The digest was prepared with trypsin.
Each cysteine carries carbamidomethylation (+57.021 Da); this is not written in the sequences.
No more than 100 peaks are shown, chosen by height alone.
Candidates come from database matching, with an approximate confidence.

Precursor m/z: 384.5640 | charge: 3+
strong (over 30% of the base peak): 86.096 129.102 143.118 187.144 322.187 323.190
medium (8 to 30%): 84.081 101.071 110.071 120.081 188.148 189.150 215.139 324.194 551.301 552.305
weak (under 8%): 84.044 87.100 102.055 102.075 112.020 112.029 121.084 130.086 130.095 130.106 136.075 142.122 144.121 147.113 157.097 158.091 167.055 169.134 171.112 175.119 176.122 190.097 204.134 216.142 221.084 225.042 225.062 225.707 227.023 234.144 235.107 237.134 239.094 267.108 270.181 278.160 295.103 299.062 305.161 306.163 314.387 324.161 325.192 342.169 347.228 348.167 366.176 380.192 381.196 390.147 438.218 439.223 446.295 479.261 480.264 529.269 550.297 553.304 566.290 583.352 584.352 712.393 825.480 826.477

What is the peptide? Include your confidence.
GIGVIEHVLSK (prob. 99%)

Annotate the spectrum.
imm E-H2O at 84.044, imm K-NH3 at 84.081, imm L/I at 86.096, imm L/I iso1 at 87.100, imm E at 102.055, imm H at 110.071, y(1)-H2O at 129.102, y(1)-NH3 at 130.086, y(1)-H2O iso1 at 130.106, a(2) at 143.118, a(2) iso1 at 144.121, y(1) at 147.113, int(GV) at 157.097, b(2) at 171.112, y(4)-NH3^2+ at 215.139, y(2) at 234.144, int(HV) at 237.134, int(EH) at 267.108, int(IGV) at 270.181, y(3) at 347.228, int(EHV-H2O) at 348.167, int(EHV) at 366.176, int(IEH) at 380.192, int(IEH) iso1 at 381.196, y(4) at 446.295, int(VIEH) at 479.261, int(VIEH) iso1 at 480.264, y(5) at 583.352, y(5) iso1 at 584.352, y(6) at 712.393, y(7) at 825.480, y(7) iso1 at 826.477

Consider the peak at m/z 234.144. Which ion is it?
m/z 234.144 is y(2): the last 2 residues (SK), charge 1+.

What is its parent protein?
Peptidyl-tRNA hydrolase (pth, P56077, Helicobacter pylori), residues 130 to 140.